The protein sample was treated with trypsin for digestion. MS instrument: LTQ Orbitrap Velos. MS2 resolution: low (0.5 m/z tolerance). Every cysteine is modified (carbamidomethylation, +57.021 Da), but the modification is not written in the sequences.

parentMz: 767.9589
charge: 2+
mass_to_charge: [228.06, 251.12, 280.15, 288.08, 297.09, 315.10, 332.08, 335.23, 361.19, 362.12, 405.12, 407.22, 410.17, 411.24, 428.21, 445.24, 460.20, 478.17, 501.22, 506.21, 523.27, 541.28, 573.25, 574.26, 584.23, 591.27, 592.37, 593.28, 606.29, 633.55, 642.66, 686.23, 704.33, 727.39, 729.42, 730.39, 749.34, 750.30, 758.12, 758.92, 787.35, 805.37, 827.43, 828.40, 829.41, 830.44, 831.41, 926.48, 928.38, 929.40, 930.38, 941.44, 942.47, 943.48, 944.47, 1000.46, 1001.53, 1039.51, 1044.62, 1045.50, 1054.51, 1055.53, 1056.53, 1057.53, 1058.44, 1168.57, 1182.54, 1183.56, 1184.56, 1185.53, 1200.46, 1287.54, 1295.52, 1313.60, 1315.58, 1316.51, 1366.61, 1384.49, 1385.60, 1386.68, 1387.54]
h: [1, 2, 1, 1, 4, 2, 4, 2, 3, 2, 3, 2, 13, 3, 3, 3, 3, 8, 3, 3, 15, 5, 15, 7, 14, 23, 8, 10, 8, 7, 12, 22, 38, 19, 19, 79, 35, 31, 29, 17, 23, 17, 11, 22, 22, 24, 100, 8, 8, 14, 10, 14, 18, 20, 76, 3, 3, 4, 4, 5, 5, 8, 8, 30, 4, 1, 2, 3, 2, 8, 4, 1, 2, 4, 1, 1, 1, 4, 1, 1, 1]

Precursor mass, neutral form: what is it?
The calculation (m/z − 1.00728) × 2 returns 1533.903 Da.

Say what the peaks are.
b3-H2O at 332.08, y3 at 335.23, y8-H2O^2 at 407.22, b4-H2O at 460.20, b4 at 478.17, b5-H2O at 573.25, b5 at 591.27, b5 M+1 at 592.37, y11^2 at 593.28, b6-H2O or y13^2 at 686.23, b6 at 704.33, y7 at 730.39, b7-H2O at 787.35, b7 at 805.37, y8 at 831.41, y9-H2O at 926.48, y9 at 944.47, y10 at 1057.53, y10 M+1 at 1058.44, b11-H2O at 1182.54, b11-NH3 at 1183.56, b11-NH3 M+1 at 1184.56, y11 at 1185.53, b11 at 1200.46, b12 at 1313.60

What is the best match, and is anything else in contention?
  YSVQLLTPANLLAK(+4), probability 99%

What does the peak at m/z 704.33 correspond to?
The peak at m/z 704.33 is assigned to b6, which represents the first 6 residues (YSVQLL), charge 1+.

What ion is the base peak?
The peak at m/z 831.41 is the ion y8, which here means the last 8 residues (TPANLLAK), charge 1+.